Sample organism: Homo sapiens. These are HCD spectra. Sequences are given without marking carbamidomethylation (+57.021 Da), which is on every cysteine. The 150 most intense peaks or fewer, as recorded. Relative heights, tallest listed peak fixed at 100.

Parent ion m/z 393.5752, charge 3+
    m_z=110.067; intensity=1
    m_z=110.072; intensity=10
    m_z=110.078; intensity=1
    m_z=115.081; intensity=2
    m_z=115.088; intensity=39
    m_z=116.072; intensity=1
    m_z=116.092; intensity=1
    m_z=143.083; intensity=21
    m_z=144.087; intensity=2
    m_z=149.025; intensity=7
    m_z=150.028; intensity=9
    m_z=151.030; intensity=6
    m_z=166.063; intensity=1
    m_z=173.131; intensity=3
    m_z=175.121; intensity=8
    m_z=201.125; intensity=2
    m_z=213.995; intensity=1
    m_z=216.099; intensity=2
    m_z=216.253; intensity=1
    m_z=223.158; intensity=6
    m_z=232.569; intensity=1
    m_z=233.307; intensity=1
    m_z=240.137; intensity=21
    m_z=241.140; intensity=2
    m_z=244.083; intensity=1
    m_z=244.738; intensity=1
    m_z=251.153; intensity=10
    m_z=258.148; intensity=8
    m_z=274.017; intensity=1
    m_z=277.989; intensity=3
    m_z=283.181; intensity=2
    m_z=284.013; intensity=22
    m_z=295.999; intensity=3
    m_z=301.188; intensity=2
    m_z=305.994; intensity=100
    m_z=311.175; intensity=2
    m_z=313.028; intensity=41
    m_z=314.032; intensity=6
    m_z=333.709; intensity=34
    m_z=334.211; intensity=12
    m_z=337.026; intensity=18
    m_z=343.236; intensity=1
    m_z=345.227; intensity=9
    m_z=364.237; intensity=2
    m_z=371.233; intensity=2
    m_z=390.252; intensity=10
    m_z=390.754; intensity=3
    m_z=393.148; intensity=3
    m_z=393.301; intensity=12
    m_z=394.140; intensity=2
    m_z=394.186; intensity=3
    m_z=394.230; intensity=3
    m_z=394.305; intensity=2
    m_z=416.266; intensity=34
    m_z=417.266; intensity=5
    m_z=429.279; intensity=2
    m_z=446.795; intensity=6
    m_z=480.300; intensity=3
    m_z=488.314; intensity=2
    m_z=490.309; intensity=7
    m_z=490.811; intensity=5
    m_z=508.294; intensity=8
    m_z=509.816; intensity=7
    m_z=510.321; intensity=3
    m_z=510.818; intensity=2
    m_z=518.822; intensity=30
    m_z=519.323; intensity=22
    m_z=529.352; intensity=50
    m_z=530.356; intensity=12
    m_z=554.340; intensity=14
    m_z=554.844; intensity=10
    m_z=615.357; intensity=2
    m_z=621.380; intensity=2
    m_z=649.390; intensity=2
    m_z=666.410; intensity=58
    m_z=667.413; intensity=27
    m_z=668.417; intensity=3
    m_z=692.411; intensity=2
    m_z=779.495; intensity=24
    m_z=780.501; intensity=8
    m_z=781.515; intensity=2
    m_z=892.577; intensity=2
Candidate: AAGSLLHLAGIR (high)
Monoisotopic mass: 1177.6931 Da; Explained intensity: 65%; Backbone bonds with an ion: 10 of 11; Order not fixed by the main ion series: G10-I11
Ion assignments:
* 110.07 = imm(H)
* 115.09 = a2
* 116.09 = a2 13C
* 143.08 = b2
* 144.09 = b2 13C
* 173.13 = SL-CO internal
* 175.12 = y1
* 201.13 = SL internal
* 216.10 = AGS internal
* 223.16 = LH-CO internal
* 240.14 = GSL-H2O internal
* 241.14 = GSL-H2O internal 13C
* 251.15 = LH internal
* 258.15 = GSL internal
* 333.71 = y6++
* 334.21 = y6++ 13C
* 345.23 = y3
* 364.24 = LLH internal
* 371.23 = GSLL internal
* 390.25 = y7++
* 390.75 = y7++ 13C
* 416.27 = y4
* 417.27 = y4 13C
* 446.80 = y8++
* 490.31 = y9++
* 490.81 = y9++ 13C
* 509.82 = y10-H2O++
* 510.32 = y10-H2O++ 13C
* 510.82 = y10-H2O++ 13C2
* 518.82 = y10++
* 519.32 = y10++ 13C
* 529.35 = y5
* 530.36 = y5 13C
* 554.34 = y11++
* 554.84 = y11++ 13C
* 649.39 = y6-NH3
* 666.41 = y6
* 667.41 = y6 13C
* 668.42 = y6 13C2
* 779.50 = y7
* 780.50 = y7 13C
* 892.58 = y8